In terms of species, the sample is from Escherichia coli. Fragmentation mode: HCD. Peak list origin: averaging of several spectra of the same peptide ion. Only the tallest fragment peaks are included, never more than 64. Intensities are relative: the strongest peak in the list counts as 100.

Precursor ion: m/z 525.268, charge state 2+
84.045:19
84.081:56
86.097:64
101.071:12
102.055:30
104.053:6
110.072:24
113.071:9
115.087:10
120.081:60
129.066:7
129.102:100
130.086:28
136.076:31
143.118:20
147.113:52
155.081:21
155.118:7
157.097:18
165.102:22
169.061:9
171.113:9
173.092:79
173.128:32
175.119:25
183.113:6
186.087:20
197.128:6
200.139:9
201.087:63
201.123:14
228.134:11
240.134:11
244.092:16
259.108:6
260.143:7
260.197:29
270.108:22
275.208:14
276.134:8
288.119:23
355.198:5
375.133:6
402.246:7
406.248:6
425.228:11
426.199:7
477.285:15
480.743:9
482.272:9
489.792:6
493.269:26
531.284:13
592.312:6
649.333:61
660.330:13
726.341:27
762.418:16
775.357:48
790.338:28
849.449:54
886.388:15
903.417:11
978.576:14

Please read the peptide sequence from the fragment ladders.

A precursor at m/z 525.268 with charge 2+ means a neutral mass of 1048.521 Da.

Beginning at water plus a proton (19.018), read the y ions from the C-terminus:
y1 147.113: +128.095 = K
y2 275.208: +128.095 = K
y3 406.248: +131.040 = M
y4 477.285: +71.037 = A
y5 592.312: +115.027 = D
y6 649.333: +57.021 = G
y7 762.418: +113.085 = L/I
y8 849.449: +87.031 = S
The whole peptide (MH+) lies 200.08 above the last y ion, matching a gap, perhaps A + E, or C + P

The b ladder begins at 1.007 (a proton) and is read from the N-terminus:
b2 201.087: +200.080 = a gap, perhaps A + E, or C + P
b3 288.119: +87.032 = S
b(n) 903.417: +615.298 = a gap of unknown composition
From: last b ion; to: whole peptide (MH+ - H2O); difference: 128.10 = K

From these steps alone: {200.080}SLGDAMKK. Mass does not tell L from I, so L stands for either.

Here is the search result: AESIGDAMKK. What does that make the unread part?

AE weighs 200.080, for the gap of 200.080.
Total: 1048.522 Da calculated, 1048.521 Da from the precursor.

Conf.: near certain
Fragment assignments: 84.045 imm(E-H2O), 84.081 imm(K-NH3), 86.097 imm(L/I), 102.055 imm(E), 104.053 imm(M), 129.102 y1-H2O, 130.086 y1-NH3, 143.118 IG-CO internal, 147.113 y1, 171.113 IG internal, 173.092 a2, 173.128 SI-CO internal, 183.113 SI-H2O internal, 201.087 b2, 201.123 SI internal, 244.092 GDA internal, 260.143 MK internal, 270.108 b3-H2O, 275.208 y2, 288.119 b3, 375.133 GDAM internal, 406.248 y3, 425.228 y8^2, 477.285 y4, 480.743 y9-H2O^2, 592.312 y5, 649.333 y6, 762.418 y7, 849.449 y8, 903.417 b9